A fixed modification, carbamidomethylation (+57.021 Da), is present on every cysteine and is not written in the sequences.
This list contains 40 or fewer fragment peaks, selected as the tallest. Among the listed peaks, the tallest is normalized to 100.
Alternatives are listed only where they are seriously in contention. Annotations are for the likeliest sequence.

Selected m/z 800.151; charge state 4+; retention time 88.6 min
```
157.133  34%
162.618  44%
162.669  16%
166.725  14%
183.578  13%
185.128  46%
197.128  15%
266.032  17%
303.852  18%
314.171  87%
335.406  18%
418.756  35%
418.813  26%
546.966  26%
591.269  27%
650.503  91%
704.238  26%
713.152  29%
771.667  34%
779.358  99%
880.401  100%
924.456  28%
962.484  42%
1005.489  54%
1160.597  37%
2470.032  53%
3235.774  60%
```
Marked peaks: y6 at 591.269; y8 at 779.358; y9 at 880.401; y26+++ at 924.456; b2 at 185.128; b3 at 314.171; a2 at 157.133
Candidate peptides:
1. LAELVIEVLHQNQDHHAEAAVTSTGDQSGK [60%]
2. other [40%]

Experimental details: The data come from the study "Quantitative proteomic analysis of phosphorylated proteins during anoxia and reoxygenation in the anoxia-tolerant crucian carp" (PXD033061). This sample is of Carassius carassius origin. The protease used was trypsin. Spectra were acquired on Q Exactive.